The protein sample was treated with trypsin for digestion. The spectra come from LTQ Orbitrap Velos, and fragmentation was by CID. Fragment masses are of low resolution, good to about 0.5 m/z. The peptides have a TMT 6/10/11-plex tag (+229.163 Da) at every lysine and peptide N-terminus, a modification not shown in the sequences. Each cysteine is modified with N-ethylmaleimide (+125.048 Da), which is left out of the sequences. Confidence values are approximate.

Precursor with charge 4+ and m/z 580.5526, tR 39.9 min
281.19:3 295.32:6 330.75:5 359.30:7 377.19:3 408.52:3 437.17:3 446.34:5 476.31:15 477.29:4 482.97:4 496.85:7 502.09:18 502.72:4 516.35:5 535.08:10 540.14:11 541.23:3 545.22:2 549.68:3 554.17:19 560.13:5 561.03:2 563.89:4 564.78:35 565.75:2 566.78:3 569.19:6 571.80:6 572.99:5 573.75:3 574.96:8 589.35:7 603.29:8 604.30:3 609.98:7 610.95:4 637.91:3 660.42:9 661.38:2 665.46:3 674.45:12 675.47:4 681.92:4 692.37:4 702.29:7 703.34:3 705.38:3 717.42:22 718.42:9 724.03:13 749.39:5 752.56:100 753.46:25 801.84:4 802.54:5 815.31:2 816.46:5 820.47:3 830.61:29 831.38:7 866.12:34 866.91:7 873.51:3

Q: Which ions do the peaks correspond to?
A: 603.29 = y4, 702.29 = y5 +V, 674.45 = y10^2, 724.03 = y11^2 +V, 752.56 = y12^2 +G, 502.09 = y12^3, 535.08 = y13^3 +V, 830.61 = y14^2 +G, 554.17 = y14^3, 866.12 = y15^2 +A, 377.19 = b1 +M[Oxidation], 476.31 = b2 +V, 589.35 = b3 +L, 660.42 = b4 +A, 717.42 = b5 +G, 816.46 = b6 +V, 873.51 = b7 +G, 540.14 = b13^3, 477.29 = b2 iso1, 604.30 = y4 iso1, 661.38 = b4 iso1, 703.34 = y5 iso1, 718.42 = b5 iso1

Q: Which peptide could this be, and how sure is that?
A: M[Oxidation]VLAGVGVEHEHLVECAR [near certain]

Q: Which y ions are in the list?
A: y4, y5, y10, y11, y12, y13, y14 and y15.